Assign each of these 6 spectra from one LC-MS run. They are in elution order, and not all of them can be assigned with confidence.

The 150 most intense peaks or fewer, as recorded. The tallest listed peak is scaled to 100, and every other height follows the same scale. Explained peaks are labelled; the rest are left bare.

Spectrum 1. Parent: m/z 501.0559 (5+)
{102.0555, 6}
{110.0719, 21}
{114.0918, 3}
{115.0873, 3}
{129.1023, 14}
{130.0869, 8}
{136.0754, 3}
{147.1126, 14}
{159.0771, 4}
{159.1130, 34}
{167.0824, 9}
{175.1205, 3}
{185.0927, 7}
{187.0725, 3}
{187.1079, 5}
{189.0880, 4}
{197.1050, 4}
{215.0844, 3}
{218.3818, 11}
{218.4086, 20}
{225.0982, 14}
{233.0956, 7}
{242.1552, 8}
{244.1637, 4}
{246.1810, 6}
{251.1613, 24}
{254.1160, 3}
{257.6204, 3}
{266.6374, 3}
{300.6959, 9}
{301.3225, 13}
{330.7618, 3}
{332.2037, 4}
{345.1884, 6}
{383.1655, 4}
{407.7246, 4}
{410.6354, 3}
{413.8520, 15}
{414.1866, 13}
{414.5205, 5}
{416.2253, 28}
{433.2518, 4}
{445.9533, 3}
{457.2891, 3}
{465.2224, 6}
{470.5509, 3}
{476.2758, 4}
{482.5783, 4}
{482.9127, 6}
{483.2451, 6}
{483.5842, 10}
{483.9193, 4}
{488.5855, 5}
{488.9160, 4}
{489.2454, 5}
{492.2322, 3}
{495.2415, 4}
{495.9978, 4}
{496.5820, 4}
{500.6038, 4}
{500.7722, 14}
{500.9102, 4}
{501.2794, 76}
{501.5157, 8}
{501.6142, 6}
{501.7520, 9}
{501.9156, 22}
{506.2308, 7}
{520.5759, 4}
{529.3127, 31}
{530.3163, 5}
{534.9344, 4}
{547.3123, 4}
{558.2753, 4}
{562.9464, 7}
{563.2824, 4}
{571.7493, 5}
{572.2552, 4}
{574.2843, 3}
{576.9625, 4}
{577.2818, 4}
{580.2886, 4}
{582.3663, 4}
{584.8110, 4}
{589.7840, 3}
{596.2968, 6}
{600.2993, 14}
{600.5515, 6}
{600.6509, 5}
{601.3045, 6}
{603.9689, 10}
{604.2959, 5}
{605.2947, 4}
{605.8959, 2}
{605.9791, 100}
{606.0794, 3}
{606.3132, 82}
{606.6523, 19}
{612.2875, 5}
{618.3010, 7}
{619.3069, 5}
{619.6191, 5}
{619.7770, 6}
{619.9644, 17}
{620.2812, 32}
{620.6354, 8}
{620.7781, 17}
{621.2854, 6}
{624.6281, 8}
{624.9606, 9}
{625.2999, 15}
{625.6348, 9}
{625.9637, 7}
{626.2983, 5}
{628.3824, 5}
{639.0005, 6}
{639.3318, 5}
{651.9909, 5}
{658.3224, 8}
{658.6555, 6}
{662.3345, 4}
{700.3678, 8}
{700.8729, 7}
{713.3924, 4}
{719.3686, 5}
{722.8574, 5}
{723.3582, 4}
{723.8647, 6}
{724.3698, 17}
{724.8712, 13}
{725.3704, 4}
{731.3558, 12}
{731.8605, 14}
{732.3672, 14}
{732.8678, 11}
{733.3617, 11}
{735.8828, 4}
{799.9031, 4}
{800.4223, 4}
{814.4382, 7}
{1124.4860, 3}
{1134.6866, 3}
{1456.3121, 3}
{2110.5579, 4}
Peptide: none found

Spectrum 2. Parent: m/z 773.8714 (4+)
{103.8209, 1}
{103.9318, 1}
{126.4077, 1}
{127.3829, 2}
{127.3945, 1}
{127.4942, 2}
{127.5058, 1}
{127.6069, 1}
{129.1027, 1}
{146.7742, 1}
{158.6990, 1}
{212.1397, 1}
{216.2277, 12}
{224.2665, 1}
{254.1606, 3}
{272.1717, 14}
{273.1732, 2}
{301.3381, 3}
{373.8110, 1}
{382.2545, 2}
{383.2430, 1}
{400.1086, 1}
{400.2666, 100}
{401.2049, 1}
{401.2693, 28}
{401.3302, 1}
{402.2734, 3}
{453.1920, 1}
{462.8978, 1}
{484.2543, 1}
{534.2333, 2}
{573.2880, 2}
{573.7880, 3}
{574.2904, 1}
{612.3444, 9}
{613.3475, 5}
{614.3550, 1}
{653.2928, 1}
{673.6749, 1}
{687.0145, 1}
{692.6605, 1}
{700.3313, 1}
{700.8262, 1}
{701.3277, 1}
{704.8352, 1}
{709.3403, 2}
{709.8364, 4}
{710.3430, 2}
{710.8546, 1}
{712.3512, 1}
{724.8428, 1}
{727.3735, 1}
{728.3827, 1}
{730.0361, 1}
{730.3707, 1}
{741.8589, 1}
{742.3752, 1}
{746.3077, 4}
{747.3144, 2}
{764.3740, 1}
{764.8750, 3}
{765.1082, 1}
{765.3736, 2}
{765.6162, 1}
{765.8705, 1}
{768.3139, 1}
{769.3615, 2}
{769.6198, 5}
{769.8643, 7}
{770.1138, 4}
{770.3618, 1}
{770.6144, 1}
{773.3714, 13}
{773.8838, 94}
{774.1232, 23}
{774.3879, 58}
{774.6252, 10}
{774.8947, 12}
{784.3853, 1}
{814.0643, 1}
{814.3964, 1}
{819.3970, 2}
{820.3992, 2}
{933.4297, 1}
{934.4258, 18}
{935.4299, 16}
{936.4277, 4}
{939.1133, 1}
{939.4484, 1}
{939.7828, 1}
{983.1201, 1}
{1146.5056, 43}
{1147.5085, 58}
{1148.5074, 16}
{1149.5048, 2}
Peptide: unknown

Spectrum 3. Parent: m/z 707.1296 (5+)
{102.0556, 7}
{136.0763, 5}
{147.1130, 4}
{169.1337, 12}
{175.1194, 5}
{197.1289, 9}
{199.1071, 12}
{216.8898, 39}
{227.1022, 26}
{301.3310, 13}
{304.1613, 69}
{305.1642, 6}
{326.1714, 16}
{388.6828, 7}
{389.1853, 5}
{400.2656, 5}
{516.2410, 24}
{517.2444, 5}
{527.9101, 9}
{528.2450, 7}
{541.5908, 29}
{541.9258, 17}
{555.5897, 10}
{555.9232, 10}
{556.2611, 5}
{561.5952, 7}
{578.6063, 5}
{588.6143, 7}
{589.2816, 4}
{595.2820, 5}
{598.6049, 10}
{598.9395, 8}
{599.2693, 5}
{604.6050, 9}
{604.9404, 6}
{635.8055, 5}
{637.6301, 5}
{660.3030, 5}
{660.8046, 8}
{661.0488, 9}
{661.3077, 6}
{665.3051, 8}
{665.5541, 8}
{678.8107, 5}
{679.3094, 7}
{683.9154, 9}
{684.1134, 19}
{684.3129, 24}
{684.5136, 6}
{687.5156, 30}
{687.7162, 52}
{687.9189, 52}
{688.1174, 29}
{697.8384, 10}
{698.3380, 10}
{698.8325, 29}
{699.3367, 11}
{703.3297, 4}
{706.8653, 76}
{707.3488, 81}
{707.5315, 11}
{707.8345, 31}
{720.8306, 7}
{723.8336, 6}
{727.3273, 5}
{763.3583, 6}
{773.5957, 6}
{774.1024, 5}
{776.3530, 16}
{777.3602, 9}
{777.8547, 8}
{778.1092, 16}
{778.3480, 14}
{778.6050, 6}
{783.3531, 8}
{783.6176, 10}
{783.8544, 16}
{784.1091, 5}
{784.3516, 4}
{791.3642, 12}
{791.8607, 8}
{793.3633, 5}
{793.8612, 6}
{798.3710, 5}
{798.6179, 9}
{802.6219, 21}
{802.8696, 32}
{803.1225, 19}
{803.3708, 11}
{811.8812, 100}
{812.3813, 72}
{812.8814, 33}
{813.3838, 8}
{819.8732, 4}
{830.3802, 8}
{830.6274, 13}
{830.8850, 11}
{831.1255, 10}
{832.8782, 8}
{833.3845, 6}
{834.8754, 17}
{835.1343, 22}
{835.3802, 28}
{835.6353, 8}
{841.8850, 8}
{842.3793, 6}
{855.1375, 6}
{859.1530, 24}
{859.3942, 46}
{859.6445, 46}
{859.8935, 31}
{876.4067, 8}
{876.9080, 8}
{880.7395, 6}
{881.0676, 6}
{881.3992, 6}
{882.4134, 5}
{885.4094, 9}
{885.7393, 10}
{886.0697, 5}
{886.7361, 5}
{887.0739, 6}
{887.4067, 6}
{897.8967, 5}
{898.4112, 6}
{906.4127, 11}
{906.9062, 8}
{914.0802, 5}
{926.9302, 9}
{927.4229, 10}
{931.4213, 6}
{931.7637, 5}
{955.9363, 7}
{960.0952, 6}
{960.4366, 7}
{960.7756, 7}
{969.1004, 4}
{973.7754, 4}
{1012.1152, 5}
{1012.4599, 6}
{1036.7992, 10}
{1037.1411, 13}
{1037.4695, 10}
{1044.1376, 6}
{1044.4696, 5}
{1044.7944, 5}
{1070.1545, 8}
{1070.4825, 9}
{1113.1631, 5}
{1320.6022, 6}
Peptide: unknown

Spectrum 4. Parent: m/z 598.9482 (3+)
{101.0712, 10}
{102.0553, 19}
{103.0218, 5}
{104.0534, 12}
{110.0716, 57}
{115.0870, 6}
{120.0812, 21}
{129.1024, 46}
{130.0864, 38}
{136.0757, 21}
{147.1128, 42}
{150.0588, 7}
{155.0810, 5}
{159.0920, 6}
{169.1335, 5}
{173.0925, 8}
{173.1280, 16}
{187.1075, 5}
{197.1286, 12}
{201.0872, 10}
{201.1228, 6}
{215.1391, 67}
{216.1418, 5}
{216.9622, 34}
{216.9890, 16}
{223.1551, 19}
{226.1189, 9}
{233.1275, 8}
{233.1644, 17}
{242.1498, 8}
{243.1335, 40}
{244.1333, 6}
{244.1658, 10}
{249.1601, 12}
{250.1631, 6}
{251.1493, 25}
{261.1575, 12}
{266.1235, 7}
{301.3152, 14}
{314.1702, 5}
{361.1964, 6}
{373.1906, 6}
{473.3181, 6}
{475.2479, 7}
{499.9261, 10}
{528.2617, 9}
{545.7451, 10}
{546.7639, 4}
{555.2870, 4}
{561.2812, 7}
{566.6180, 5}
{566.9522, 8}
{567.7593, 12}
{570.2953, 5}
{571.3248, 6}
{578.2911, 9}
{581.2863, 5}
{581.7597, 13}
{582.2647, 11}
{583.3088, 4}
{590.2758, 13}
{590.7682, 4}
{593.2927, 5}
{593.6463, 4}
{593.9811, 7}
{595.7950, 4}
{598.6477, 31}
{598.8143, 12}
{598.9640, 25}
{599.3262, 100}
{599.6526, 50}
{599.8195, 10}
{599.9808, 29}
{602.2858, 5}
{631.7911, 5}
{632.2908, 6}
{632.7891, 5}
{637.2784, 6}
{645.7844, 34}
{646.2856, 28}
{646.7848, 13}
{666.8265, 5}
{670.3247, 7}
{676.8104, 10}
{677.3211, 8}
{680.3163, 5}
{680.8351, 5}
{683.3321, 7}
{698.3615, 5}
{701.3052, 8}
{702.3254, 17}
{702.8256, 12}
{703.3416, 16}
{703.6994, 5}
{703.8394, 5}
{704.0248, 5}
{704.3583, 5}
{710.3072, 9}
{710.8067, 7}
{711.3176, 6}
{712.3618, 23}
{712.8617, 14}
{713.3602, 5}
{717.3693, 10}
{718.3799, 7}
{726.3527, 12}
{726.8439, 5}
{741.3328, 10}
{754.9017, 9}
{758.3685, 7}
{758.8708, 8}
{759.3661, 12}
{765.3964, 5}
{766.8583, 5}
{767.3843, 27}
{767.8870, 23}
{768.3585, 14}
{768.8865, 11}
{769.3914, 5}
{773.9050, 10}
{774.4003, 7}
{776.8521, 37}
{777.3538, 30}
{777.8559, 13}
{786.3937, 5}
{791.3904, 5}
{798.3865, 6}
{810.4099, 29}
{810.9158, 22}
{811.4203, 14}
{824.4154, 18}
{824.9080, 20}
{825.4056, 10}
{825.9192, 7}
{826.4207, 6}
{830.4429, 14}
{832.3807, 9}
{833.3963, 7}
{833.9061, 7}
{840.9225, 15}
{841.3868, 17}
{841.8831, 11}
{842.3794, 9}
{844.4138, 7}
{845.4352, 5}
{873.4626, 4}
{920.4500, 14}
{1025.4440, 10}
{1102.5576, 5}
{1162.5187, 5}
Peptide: unassigned

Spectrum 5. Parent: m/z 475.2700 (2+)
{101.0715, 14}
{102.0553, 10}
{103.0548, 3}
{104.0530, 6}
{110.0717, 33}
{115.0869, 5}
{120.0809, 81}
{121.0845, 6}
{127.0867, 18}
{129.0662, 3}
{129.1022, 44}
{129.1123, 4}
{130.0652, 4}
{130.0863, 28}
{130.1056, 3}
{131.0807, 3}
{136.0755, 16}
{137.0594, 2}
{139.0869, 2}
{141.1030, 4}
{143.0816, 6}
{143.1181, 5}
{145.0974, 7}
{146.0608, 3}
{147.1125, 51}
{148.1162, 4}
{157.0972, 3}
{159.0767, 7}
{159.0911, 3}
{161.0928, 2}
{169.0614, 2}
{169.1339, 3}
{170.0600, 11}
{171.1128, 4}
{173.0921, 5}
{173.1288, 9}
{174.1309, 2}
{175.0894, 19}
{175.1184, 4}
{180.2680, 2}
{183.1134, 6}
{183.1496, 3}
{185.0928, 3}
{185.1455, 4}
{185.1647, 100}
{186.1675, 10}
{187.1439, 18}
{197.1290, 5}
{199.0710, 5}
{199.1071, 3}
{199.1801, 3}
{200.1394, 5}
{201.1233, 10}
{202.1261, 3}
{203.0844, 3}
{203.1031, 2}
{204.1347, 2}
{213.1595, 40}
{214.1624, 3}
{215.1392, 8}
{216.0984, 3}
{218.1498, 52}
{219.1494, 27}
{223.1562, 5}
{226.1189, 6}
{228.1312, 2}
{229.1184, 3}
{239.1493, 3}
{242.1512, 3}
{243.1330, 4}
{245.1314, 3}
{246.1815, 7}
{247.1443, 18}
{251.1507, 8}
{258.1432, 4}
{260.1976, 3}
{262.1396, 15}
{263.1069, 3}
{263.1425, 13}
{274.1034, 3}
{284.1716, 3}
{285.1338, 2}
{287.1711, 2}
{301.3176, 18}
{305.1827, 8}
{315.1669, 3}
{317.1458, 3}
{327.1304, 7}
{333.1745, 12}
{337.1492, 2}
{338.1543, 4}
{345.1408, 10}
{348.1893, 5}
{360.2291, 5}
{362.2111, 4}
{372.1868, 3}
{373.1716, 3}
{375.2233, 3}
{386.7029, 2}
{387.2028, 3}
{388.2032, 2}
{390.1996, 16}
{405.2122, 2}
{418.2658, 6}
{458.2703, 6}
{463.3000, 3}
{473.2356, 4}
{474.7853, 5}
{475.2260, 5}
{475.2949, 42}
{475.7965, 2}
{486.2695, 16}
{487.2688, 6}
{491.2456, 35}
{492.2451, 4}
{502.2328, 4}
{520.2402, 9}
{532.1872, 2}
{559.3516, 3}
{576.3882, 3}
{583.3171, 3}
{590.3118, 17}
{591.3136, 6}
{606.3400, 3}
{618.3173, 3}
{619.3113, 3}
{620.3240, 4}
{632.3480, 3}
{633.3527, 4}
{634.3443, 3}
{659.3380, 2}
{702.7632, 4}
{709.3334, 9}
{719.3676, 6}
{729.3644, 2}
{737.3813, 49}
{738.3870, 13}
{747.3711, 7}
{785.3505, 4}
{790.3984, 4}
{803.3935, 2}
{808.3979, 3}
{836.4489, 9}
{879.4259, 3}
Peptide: unidentified

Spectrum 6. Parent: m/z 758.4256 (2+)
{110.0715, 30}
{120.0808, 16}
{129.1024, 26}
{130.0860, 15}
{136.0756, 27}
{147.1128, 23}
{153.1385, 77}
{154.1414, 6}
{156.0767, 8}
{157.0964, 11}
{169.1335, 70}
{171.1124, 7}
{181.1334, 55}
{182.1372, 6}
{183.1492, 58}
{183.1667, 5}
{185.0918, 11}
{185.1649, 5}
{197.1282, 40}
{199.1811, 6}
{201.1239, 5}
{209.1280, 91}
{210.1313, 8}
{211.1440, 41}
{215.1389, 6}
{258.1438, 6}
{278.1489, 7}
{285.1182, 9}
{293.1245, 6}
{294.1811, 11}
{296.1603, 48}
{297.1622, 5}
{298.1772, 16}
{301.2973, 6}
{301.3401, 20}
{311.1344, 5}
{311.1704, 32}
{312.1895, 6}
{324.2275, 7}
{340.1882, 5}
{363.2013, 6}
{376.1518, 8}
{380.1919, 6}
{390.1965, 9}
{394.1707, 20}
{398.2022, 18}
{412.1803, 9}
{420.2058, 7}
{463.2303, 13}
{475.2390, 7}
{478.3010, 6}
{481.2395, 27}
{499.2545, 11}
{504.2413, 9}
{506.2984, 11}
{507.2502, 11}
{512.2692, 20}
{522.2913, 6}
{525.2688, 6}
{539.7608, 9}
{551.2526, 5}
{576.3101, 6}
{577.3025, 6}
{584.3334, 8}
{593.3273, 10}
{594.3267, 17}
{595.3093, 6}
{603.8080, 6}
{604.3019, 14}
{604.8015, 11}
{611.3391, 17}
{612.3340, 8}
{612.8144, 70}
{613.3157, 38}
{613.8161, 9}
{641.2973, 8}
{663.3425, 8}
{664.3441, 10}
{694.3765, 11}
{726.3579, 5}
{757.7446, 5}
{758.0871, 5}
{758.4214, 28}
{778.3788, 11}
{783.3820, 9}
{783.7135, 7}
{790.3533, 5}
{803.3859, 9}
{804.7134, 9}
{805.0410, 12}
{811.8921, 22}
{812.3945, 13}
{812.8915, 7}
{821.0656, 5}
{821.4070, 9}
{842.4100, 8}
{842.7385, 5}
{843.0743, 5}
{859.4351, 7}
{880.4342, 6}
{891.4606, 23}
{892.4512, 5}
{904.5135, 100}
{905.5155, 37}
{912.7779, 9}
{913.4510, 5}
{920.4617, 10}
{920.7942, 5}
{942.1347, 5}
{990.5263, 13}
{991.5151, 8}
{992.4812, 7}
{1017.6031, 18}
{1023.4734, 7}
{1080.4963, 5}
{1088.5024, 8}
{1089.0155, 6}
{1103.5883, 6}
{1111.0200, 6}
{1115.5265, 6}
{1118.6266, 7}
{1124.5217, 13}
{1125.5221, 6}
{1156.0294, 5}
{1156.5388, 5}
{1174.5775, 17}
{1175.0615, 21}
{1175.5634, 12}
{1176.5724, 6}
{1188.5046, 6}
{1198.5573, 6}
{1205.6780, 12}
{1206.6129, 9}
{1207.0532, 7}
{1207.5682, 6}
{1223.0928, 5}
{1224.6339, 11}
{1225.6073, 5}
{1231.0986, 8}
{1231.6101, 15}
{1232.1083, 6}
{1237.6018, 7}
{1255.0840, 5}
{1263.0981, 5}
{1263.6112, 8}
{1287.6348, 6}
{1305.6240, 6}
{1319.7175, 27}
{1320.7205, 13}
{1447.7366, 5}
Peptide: no peptide assigned

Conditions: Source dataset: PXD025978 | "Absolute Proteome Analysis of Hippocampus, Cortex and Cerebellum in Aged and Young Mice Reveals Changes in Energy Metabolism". Sample origin: Mus musculus. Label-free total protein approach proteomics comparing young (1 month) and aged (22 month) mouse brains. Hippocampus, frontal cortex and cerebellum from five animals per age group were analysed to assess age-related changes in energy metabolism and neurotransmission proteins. Brain regions lysed in SDS; MED FASP digestion with LysC then trypsin without cysteine alkylation; LC-MS/MS on Q Exactive HF; MaxQuant analysis with total protein approach quantification. Conditions of this sample: strain: C57BL/10J; extract: SDS lysate, MED FASP LysC and trypsin digest. Cleaved with trypsin. MS instrument: Q Exactive HF | fragmentation: HCD.